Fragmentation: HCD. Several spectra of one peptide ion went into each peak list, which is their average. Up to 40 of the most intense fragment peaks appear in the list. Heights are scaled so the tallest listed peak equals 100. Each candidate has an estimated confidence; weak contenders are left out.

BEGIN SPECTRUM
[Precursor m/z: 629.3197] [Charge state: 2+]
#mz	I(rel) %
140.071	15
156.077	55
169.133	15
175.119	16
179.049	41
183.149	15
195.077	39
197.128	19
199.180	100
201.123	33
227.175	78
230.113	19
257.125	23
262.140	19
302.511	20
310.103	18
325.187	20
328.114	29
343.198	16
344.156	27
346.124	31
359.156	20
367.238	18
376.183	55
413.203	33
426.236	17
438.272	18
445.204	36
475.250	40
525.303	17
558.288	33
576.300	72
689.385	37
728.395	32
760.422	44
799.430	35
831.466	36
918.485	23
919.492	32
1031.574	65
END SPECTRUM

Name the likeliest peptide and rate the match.
* ETDIAGILTSTH (99%)

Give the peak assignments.
y1: 156.077
y2: 257.125
b3-H2O: 328.114
y3: 344.156
b3: 346.124
y4: 445.204
y5: 558.288
y7: 728.395
y8: 799.430

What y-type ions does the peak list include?
y1, y2, y3, y4, y5, y7 and y8.

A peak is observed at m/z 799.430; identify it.
Ion: y8. m/z: 799.430. Corresponds to the last 8 residues (AGILTSTH), charge 1+.

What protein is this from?
Uncharacterized protein YccU (yccU, P75874), residues 3 to 14.